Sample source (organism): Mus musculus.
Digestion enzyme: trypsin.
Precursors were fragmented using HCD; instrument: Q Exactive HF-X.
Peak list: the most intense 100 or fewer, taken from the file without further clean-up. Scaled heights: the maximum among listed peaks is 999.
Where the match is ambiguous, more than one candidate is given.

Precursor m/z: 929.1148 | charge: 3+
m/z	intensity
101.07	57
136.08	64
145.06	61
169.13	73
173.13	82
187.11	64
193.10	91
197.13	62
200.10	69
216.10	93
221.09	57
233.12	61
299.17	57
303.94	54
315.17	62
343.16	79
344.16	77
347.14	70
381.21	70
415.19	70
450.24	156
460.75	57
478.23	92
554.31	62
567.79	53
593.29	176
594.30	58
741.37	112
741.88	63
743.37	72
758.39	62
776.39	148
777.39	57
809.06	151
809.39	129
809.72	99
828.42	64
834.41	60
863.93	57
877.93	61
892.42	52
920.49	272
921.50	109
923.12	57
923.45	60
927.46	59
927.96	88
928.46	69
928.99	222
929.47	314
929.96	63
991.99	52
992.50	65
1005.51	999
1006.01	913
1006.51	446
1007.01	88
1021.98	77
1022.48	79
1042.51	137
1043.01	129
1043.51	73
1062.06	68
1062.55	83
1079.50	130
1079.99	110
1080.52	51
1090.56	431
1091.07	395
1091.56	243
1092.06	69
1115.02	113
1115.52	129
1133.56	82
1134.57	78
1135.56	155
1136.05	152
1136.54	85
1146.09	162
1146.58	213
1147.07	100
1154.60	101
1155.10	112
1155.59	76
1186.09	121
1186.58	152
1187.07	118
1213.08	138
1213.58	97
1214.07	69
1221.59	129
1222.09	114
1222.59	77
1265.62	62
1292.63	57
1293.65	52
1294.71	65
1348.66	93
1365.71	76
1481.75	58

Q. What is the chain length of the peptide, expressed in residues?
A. The peptide has 25 residues.

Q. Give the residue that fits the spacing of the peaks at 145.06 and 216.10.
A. Peak-to-peak difference 71.04; matches alanine (A), residue mass 71.04.

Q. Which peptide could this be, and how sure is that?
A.
- SGAQATWTEVSWPHEKVDGALC(+57.02)LDK | secure

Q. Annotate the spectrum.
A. 101.07 -> immonium Q | 145.06 -> b2 | 216.10 -> b3 | 343.16 -> int VDGA | 344.16 -> b4 | 415.19 -> b5 | 741.37 -> y13++ | 741.88 -> y13++ M+1 | 758.39 -> y7-H2O | 834.41 -> y14++ | 877.93 -> y15++ | 927.46 -> y16++ | 927.96 -> y16++ M+1 | 928.46 -> y16++ M+2 | 991.99 -> y17++ | 992.50 -> y17++ M+1 | 1042.51 -> y18++ | 1043.01 -> y18++ M+1 | 1043.51 -> y18++ M+2 | 1135.56 -> y19++ | 1186.09 -> y20++ | 1213.08 -> y21-NH3++ | 1213.58 -> y21-NH3++ M+1 | 1214.07 -> y21-NH3++ M+2 | 1221.59 -> y21++ | 1222.09 -> y21++ M+1 | 1222.59 -> y21++ M+2 | 1481.75 -> y13

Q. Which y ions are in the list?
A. y13, y14, y15, y16, y17, y18, y19, y20 and y21.